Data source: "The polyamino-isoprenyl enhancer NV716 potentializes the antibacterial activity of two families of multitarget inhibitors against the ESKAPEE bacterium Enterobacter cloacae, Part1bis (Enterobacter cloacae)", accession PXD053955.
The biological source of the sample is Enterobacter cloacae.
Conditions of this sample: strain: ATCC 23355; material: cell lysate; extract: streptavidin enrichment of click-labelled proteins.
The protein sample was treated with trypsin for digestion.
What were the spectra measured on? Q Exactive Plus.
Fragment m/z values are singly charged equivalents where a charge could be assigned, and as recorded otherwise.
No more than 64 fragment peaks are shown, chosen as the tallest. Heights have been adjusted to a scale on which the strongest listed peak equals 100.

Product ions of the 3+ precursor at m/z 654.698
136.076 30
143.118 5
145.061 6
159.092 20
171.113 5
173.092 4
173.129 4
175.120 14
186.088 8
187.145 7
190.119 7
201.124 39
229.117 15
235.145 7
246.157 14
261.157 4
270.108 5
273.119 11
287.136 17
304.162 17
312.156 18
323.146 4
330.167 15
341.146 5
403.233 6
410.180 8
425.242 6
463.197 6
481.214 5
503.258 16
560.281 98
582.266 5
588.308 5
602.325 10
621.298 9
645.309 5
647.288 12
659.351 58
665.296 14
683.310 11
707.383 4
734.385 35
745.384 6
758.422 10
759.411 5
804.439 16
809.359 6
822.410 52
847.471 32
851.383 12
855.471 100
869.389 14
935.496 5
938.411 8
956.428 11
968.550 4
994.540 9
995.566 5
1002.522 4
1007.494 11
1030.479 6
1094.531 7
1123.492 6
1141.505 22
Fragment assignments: 175.120 (y1), 602.325 (y5), 758.422 (y7), 855.471 (y8), 968.550 (y9), 621.298 (b6), 734.385 (b7), 847.471 (b8), 994.540 (b9)
Candidates:
1) HEPGSLLLFLPGVGEIQR: 0.85
2) something unlisted: 0.15
Molecular formula: C90H144N24O25
Calculated monoisotopic mass: 1961.0734 Da
Share of listed intensity explained: 24%
Bond coverage: 8 of 17
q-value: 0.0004
Taxon: Enterobacter cloacae
Precursor neutral mass: 1961.072 Da